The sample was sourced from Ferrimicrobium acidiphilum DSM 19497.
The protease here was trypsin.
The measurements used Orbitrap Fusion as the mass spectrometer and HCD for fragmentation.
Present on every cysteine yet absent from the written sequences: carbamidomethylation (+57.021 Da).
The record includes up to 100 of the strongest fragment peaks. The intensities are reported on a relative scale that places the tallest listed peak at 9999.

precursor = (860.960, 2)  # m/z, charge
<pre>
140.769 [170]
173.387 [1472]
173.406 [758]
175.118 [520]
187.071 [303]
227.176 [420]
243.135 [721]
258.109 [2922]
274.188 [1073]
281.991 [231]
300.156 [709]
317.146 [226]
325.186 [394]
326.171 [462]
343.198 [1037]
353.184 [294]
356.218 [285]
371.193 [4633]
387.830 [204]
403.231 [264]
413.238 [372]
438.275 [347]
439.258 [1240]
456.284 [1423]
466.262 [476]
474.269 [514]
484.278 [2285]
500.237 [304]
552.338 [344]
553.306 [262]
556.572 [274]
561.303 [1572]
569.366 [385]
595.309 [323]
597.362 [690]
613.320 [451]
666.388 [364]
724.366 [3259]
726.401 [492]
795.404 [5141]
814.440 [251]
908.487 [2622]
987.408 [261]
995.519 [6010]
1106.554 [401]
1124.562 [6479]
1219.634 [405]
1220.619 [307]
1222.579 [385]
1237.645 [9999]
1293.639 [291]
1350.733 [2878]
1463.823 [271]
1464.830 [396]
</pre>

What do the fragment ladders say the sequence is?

The precursor m/z of 860.960 at charge 2+ translates to a neutral mass of 1719.905 Da.

Reading from the C-terminal end, the y series starts at water plus a proton (19.018):
y1 175.118: +156.100 = R
y2 274.188: +99.070 = V
y3 403.231: +129.043 = E
y4 474.269: +71.038 = A
y5 561.303: +87.034 = S
y6 724.366: +163.063 = Y
y7 795.404: +71.038 = A
y8 908.487: +113.083 = L/I
y9 995.519: +87.032 = S
y10 1124.562: +129.043 = E
y11 1237.645: +113.083 = L/I
y12 1350.733: +113.088 = L/I
y13 1463.823: +113.090 = L/I
MH+ - last y ion: 257.09 = a gap that fits C(+57.02) + P, or E + Q (order open)

From the N-terminus, the b series, with one proton (1.007) as its origin:
b? 258.109: +257.102 = a gap that fits A + W, or C(+57.02) + P, or E + Q (order open)
b? 371.193: +113.084 = L/I
b? 484.278: +113.085 = L/I
b? 597.362: +113.084 = L/I
b? 726.401: +129.039 = E

The steps fix [257.102]LLLESLAYSAEVR, where a mass stands for residues that they leave open. L is written for L/I.

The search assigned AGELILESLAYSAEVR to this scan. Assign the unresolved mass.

Gap 257.102 -> AGE (257.101)
The peptide's calculated mass is 1719.904 Da.

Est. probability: 99%
Peak labels:
y(1): 175.118
int GE: 187.071
int LI: 227.176
int EL: 243.135
b(3): 258.109
y(2): 274.188
int GEL: 300.156
a(4): 343.198
b(4)-H2O: 353.184
int ELI: 356.218
b(4): 371.193
y(3): 403.231
int GELI: 413.238
a(5): 456.284
b(5)-H2O: 466.262
y(4): 474.269
b(5): 484.278
y(5): 561.303
a(6): 569.366
b(6): 597.362
y(6): 724.366
b(7): 726.401
y(7): 795.404
y(8): 908.487
y(9): 995.519
y(10)-H2O: 1106.554
y(10): 1124.562
y(11)-H2O: 1219.634
y(11)-NH3: 1220.619
y(11): 1237.645
y(12): 1350.733
y(13): 1463.823
y(13) iso1: 1464.830